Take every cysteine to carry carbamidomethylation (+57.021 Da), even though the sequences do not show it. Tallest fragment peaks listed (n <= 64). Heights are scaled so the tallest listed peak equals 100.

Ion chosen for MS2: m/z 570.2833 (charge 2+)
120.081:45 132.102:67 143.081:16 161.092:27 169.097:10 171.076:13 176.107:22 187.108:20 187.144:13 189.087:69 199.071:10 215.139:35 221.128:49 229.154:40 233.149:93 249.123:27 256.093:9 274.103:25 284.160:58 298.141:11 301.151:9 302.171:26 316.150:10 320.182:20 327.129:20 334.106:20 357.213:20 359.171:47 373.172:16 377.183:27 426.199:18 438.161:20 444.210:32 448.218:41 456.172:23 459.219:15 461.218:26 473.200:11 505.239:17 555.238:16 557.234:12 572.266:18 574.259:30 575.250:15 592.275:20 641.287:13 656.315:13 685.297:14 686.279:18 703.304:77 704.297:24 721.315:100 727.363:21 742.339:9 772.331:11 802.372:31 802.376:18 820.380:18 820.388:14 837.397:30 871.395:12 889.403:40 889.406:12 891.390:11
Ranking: {"FTQAGSEVSTL": "almost certain, 99%"}
Modifications: none
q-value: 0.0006
Measured neutral mass: 1138.552 Da
Stretches of unproven order: F1-T2
Marked peaks: y1 (132.102), y2 (233.149), y3 (320.182), b2 (249.123), b3 (377.183), b4 (448.218), b5 (505.239), b6 (592.275), b7 (721.315), b8 (820.380), y2-H2O (215.139), y3-H2O (302.171), b3-H2O (359.171), b6-H2O (574.259), b6-NH3 (575.250), b7-H2O (703.304), b7-NH3 (704.297), b8-H2O (802.372), b9-H2O (889.406), a2 (221.128), int(ST-CO) (161.092), int(VS-H2O) (169.097), int(ST-H2O) (171.076), int(VS) (187.108), int(ST) (189.087), int(GSE-H2O) (256.093), int(GSE) (274.103), int(SEV-H2O) (298.141), int(TQA) (301.151), int(SEV) (316.150), int(GSEV) (373.172), F immonium (120.081)

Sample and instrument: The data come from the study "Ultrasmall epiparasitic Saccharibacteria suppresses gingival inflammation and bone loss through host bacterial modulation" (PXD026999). Sample source (organism): Schaalia odontolytica. Protease for the digest: trypsin. Instrument used: Orbitrap Fusion.